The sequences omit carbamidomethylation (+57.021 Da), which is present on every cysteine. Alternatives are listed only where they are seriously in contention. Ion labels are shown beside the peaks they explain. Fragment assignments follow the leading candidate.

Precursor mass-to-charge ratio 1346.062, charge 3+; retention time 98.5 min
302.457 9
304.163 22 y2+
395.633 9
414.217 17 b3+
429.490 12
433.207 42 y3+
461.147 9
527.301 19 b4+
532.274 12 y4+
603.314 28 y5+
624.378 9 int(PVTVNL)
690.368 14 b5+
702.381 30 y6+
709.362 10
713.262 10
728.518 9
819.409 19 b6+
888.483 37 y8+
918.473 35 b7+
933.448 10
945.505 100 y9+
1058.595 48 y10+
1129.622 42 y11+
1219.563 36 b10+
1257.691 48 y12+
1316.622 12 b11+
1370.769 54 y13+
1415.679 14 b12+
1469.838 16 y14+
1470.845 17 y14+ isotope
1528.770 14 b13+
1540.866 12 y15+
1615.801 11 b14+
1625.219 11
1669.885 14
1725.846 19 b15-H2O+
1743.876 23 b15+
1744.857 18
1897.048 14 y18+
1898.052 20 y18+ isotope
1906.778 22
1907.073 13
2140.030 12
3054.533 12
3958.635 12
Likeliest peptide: LYHLYEVGEDPVLSQPVTVNLEAVLQALGSVVAVEER (0.99)
Elemental formula: C182H291N45O58; Share of listed intensity explained: 80%; Bonds covered: 25 of 36; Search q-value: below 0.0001; Protein's organism: Homo sapiens; Neutral mass: 4035.164 Da; Order not shown by the fragments: L1-H3, G8-D10, P16-V19, N20-E22, S30-V31, E36-R37

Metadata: Species sampled: Homo sapiens. Experimental condition: strain: MDA-MB-231; material: conditioned medium (secretome); health: breast cancer; time: 48 h conditioning. Protease: trypsin. Acquisition was done on Q Exactive HF.